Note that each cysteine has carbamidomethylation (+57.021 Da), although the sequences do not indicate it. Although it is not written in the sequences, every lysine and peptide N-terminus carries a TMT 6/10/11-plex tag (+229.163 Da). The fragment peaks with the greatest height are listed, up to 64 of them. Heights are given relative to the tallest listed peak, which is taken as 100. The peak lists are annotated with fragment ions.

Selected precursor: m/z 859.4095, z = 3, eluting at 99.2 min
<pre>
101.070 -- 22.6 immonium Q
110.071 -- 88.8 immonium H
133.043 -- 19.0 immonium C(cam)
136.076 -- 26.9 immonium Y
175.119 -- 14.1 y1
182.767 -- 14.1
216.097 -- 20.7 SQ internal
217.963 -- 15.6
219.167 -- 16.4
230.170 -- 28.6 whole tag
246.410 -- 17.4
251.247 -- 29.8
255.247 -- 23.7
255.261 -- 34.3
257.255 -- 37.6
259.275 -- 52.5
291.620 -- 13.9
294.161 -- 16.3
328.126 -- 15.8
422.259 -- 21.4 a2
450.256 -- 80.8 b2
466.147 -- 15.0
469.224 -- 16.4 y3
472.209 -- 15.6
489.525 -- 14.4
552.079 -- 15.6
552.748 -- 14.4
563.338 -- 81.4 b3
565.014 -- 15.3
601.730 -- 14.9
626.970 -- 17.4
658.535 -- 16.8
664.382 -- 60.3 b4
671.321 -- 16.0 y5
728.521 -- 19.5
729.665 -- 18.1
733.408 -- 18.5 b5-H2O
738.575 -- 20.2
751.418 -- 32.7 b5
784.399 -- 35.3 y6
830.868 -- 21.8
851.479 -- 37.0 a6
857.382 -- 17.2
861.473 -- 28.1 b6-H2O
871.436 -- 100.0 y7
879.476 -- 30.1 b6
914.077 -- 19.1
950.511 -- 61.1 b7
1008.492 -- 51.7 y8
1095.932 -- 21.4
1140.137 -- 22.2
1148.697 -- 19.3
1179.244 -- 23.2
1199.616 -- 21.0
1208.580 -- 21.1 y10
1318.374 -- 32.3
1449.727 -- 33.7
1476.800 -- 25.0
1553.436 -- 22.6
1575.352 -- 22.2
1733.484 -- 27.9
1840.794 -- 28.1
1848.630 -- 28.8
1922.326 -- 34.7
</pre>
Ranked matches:
  GYITSQACSGNAEHSLTTMYR (confidence 0.99)
Modifications: only the fixed ones | Molecular formula: C105[13C]4H171N30[15N]O37S2 | Mass error: +2.7 ppm | Backbone bonds with an ion: 13 of 20

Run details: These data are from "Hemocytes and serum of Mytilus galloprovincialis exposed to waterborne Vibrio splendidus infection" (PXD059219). Derived from Mytilus galloprovincialis. Recorded for this sample: run type: fraction series; material: hemocytes; tmt mix: 5 control and 5 Vibrio splendidus infected pools; fraction: high pH fraction 5. The protease here was trypsin. Note that the instrument was LTQ Orbitrap Elite.